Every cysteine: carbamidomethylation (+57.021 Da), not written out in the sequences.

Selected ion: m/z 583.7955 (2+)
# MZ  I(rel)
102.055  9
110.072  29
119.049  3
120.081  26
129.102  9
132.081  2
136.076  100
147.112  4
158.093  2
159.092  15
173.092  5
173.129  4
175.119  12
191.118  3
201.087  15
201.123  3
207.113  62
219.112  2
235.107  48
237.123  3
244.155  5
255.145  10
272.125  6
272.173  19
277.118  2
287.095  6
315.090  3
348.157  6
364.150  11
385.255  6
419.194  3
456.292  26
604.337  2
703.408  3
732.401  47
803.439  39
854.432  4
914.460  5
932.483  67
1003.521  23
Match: YAEAFEALPR
Conf.: 99%
Modifications: none
Theoretical neutral mass: 1165.5768 Da
Matched intensity: 85%
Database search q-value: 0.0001
Source protein: T-complex protein 1 subunit theta isoform X1 (cct8, A0ACD6B7F7)
Protein positions: 441-450
Species: Danio rerio
Observed mass: 1165.576 Da
Peaks accounted for: 136.076 = imm. Y, 932.483 = y8, 207.113 = a2, 235.107 = b2, 732.401 = y6, 803.439 = y7, 120.081 = imm. F, 456.292 = y4, 1003.521 = y9, 272.173 = y2, 201.087 = internal AE, 175.119 = y1, 364.150 = b3, 255.145 = y2-NH3, 102.055 = imm. E, 272.125 = internal AEA, 385.255 = y3, 348.157 = internal EAF, 173.092 = internal AE-CO, 419.194 = internal AEAF, 191.118 = internal AF-CO, 158.093 = y1-NH3, 277.118 = internal FE, 219.112 = internal AF

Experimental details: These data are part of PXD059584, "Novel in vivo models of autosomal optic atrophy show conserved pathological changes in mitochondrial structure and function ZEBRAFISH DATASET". Material from Danio rerio was analysed. Sample details: material: larval heads. Digestion protease: trypsin. The experiment used Q Exactive as its mass spectrometer. These are deconvoluted peaks, so an ion of higher charge, the precursor included, can appear at its 1+ m/z.